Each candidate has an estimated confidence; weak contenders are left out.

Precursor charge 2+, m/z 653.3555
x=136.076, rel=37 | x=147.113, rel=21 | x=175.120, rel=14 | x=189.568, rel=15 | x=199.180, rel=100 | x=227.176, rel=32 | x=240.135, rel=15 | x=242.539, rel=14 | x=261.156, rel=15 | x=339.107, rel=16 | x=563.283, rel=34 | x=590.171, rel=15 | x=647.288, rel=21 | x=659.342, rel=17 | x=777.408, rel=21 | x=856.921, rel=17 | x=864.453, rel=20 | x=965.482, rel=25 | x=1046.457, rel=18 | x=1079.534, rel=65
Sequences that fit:
* IINTSTISSQNK - 99%
PTMs: none; Calculated mass: 1304.6936 Da; Precursor mass error: +2.2 ppm; Bond coverage: 7 of 11; Observed mass: 1304.696 Da
Peaks accounted for:
147.113 → y(1)
199.180 → a(2)
227.176 → b(2)
261.156 → y(2)
563.283 → y(5)
659.342 → y(6)-NH3
777.408 → y(7)
864.453 → y(8)
965.482 → y(9)
1079.534 → y(10)

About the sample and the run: Experimental condition: organism: Plasmodium falciparum; strain: NF54; extract: streptavidin pull-down of biotinylated proteins; method: nanoLC-MS/MS Orbitrap Exploris 480 DDA positive mode. The digesting enzyme was trypsin. The peptide ions were fragmented by HCD.